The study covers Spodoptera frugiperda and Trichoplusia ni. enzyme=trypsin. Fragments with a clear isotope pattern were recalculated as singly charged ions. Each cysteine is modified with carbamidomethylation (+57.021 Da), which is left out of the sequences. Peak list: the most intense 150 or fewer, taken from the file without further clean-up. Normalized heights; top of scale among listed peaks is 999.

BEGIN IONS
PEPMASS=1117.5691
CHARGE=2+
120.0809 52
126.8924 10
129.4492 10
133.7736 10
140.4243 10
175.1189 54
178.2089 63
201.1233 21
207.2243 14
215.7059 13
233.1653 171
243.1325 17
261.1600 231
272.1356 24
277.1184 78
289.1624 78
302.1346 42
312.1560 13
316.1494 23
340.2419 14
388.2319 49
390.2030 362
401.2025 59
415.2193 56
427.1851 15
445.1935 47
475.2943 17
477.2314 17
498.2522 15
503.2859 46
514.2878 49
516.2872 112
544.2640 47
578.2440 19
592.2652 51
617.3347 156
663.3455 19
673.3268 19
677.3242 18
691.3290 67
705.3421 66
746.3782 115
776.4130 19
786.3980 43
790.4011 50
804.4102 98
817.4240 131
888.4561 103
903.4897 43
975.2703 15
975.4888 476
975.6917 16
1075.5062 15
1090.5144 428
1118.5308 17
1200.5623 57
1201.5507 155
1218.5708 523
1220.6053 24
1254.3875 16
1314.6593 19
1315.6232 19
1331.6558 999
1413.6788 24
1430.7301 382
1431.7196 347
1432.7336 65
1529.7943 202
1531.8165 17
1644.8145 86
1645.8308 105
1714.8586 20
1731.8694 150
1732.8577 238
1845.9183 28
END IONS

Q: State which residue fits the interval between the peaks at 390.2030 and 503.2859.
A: That is a gap of 113.0829, so it matches leucine or isoleucine (L/I) (residue mass 113.0841).

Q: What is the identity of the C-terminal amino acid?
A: Arginine, i.e. R.

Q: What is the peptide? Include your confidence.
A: LFEISDVVLQDSAAETGAVNR 0.99

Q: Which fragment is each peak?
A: 120.0809 = imm. F; 175.1189 = y1; 201.1233 = internal-IS; 233.1653 = a2; 243.1325 = internal-EI; 261.1600 = b2; 272.1356 = y2-NH3; 277.1184 = internal-FE; 289.1624 = y2; 302.1346 = internal-SDV; 316.1494 = internal-ISD; 388.2319 = y3; 390.2030 = b3; 401.2025 = internal-SDVV; 415.2193 = internal-ISDV; 445.1935 = internal-EISD; 475.2943 = a4; 477.2314 = internal-FEIS; 503.2859 = b4; 516.2872 = y5; 617.3347 = y6; 705.3421 = b6; 746.3782 = y7; 786.3980 = b7-H2O; 804.4102 = b7; 817.4240 = y8; 888.4561 = y9; 903.4897 = b8; 975.4888 = y10; 1090.5144 = y11; 1200.5623 = y12-H2O; 1201.5507 = y12-NH3; 1218.5708 = y12; 1331.6558 = y13; 1413.6788 = y14-NH3; 1430.7301 = y14; 1529.7943 = y15; 1644.8145 = y16; 1645.8308 = y16 iso1; 1731.8694 = y17

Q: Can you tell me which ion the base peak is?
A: That peak, m/z 1331.6558, is y13: the last 13 residues (LQDSAAETGAVNR), charge 1+.

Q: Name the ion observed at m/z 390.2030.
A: m/z 390.2030 is due to b3, that is, the first 3 residues (LFE), charge 1+.

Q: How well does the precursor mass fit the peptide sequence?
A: A theoretical m/z of 1117.5686 puts the error at +0.5 ppm.